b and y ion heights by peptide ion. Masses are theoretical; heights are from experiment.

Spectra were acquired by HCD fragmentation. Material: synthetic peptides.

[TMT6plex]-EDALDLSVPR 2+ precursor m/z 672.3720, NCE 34
175.12	8	y1
272.17	18	y2
359.21	12	b1
371.24	3	y3
458.27	4	y4
474.24	32	b2
545.28	9	b3
571.36	100	y5
658.36	11	b4
686.38	6	y6
773.39	83	b5
799.47	5	y7
870.50	27	y8
886.47	9	b6
973.50	18	b7
985.53	11	y9
1072.57	10	b8
1169.63	2	b9

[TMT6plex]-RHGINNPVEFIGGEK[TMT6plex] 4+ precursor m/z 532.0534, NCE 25
253.16	2	y2++
281.67	3	y3++
310.18	6	y4++
340.20	3	b7+++
366.73	5	y5++
373.22	6	b8+++
376.28	22	y1
416.23	9	b9+++
461.26	17	b6++
465.26	2	b10+++
505.32	9	y2
509.79	2	b7++
559.33	14	b8++
562.34	22	y3
619.36	76	y4
623.85	83	b9++
697.38	100	b10++
732.45	5	y5
753.92	19	b11++
782.43	7	b12++
810.94	3	b13++
879.51	1	y6
1008.56	2	y7

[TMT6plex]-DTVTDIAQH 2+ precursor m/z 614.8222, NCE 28
156.08	100	y1
284.14	10	y2
345.20	5	b1
355.17	13	y3
446.24	4	b2
468.26	14	y4
545.31	10	b3
646.36	8	b4
684.33	2	y6
761.39	100	b5
874.47	43	b6
884.45	1	y8
945.51	70	b7
1073.57	74	b8

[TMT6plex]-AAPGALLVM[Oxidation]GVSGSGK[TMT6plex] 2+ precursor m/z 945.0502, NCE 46
301.21	100	b1
372.24	69	b2
376.28	12	y1
433.30	19	y2
469.30	4	b3
520.33	9	y3
526.32	20	b4
577.35	17	y4
597.36	39	b5
664.38	16	y5
710.44	25	b6
763.45	3	y6
820.47	8	y7
823.52	10	b7
922.59	3	b8

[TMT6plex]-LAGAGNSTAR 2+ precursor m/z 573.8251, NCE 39
175.12	95	y1
246.16	13	y2
343.25	87	b1
414.29	37	b2
471.31	20	b3
542.35	31	b4
599.37	32	b5
605.30	15	y6
676.34	12	y7
713.41	44	b6
733.36	47	y8
800.45	27	b7
804.40	100	y9
901.49	19	b8
972.53	26	b9

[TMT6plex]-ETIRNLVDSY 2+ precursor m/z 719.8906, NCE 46
182.08	35	y1
269.11	12	y2
359.21	54	b1
422.25	29	b5++
460.26	100	b2
478.79	9	b6++
528.32	8	b7++
573.34	61	b3
585.84	20	b8++
729.45	6	b4
843.49	5	b5
866.44	2	y7
956.57	3	b6
979.52	2	y8
1080.57	3	y9

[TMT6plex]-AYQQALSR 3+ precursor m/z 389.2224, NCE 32
175.12	71	y1
262.15	24	y2
375.24	26	y3
446.27	48	y4
464.27	100	b2
574.33	23	y5
592.33	10	b3
702.39	5	y6

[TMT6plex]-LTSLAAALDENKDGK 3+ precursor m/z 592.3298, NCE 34
147.11	8	y1
204.13	22	y2
319.16	11	y3
343.25	12	b1
403.19	5	y7++
444.30	8	b2
447.26	11	y4
459.73	9	y8++
495.25	4	y9++
530.77	3	y10++
531.33	55	b3
561.30	13	y5
644.42	85	b4
690.34	19	y6
715.46	100	b5
786.49	56	b6
805.37	49	y7
857.53	38	b7
918.45	28	y8
970.61	3	b8
989.49	17	y9
1060.53	11	y10
1085.64	4	b9
1131.56	4	y11

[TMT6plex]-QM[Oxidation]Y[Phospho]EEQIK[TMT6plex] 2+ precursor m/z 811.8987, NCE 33
358.23	59	b1
376.28	100	y1
489.36	24	y2
505.26	8	b2
617.42	22	y3
633.29	1	y7++
746.46	14	y4
748.29	3	b3
875.50	6	y5
877.34	5	b4
1006.38	6	b5
1118.53	7	y6
1134.44	10	b6
1247.52	15	b7
1265.57	8	y7

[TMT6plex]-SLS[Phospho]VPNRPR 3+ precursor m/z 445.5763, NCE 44
175.12	52	y1
214.64	4	y3++
271.66	3	y4++
272.17	56	y2
317.20	100	b1
320.19	41	y5++
369.72	6	y6++
428.27	3	y3
430.29	55	b2
542.32	8	y4
639.37	26	y5

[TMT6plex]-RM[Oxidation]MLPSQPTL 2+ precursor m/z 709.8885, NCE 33
233.15	25	y2
330.20	100	y3
386.27	6	b1
437.75	4	b5++
458.26	4	y4
481.26	10	b6++
545.29	81	y5
593.82	15	b8++
642.35	12	y6
644.34	38	b9++
755.43	4	y7
777.43	13	b4
961.52	10	b6
1089.57	58	b7

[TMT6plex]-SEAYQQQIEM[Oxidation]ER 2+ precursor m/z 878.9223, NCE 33
175.12	100	y1
304.16	9	y2
317.20	45	b1
446.24	91	b2
451.20	9	y3
517.28	82	b3
680.35	73	b4
808.40	91	b5
936.46	64	b6
1064.52	100	b7
1177.61	55	b8
1306.65	45	b9
1311.60	9	y10

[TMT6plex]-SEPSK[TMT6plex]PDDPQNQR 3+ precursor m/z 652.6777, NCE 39
175.12	6	y1
303.18	1	y2
317.20	5	b1
417.22	1	y3
446.24	15	b2
494.30	15	b5++
600.34	21	b7++
630.33	2	b4
642.33	100	y5
657.85	88	b8++
755.89	6	y11++
757.36	6	y6
770.41	2	b10++
827.43	1	b11++
891.46	2	b12++
969.44	3	y8

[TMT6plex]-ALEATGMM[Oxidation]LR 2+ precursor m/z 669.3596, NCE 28
175.12	100	y1
288.20	16	y2
301.21	92	b1
414.29	55	b2
543.33	73	b3
614.37	33	b4
623.30	9	y5
715.42	26	b5
724.35	11	y6
772.44	28	b6
795.39	28	y7
903.48	34	b7
924.43	20	y8
1037.51	24	y9
1050.52	20	b8
1163.60	11	b9